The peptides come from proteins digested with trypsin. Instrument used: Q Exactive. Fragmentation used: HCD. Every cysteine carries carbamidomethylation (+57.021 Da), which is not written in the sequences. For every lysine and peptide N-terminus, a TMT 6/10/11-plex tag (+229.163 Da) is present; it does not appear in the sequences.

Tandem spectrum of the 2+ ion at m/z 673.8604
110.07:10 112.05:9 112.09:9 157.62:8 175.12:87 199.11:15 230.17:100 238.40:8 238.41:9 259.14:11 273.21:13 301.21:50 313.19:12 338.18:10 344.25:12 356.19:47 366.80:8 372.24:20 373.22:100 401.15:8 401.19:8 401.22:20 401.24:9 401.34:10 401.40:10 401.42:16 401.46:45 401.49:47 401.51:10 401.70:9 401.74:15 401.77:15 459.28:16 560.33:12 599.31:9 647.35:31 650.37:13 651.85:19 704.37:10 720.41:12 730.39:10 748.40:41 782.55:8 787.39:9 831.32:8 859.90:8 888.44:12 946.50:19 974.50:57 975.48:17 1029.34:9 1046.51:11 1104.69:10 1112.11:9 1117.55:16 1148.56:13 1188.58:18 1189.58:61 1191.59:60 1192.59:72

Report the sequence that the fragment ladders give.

Charge 2+ and m/z 673.8604 put the neutral mass of the precursor at 1345.706 Da.

Start at 19.018 (water plus a proton) and follow the y series from the C-terminus:
y1 175.12: +156.10 = R
y3 373.22: +198.10 = tentatively P + T, order unknown
y5 599.31: +226.09 = tentatively E + P, order unknown
y7 787.39: +188.08 = tentatively G + M, or S + T, order unknown
y8 888.44: +101.05 = T
y9 975.48: +87.04 = S
y10 1046.51: +71.03 = A
How far from the last y ion to MH+? 300.20 = A with the terminal +229.16

For the b series, read from the N-terminus and start from a proton (1.007):
b1 301.21: +300.20 = A with the terminal +229.16
b2 372.24: +71.03 = A
b3 459.28: +87.04 = S
b4 560.33: +101.05 = T
b5 647.35: +87.02 = S
b6 748.40: +101.05 = T
b8 974.50: +226.10 = tentatively E + P, order unknown
Last b -> MH+ - H2O (whole peptide): 354.20 = a gap that this step does not resolve

The steps fix AASTST[226.10][198.10]R, where a mass stands for residues that they leave open.

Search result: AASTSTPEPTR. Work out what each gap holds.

226.10 = PE (calculated 226.095)
198.10 = PT (calculated 198.100)
The peptide's calculated mass is 1345.704 Da.

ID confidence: firm
Peak annotations: 112.09 immonium R-NH3 | 175.12 y1 | 199.11 internal-TP | 230.17 whole tag | 259.14 y2-NH3 | 273.21 a1 | 301.21 b1 | 344.25 a2 | 356.19 y3-NH3 | 372.24 b2 | 373.22 y3 | 459.28 b3 | 560.33 b4 | 599.31 y5 | 647.35 b5 | 720.41 a6 | 730.39 b6-H2O | 748.40 b6 | 787.39 y7 | 888.44 y8 | 946.50 a8 | 974.50 b8 | 975.48 y9 | 1046.51 y10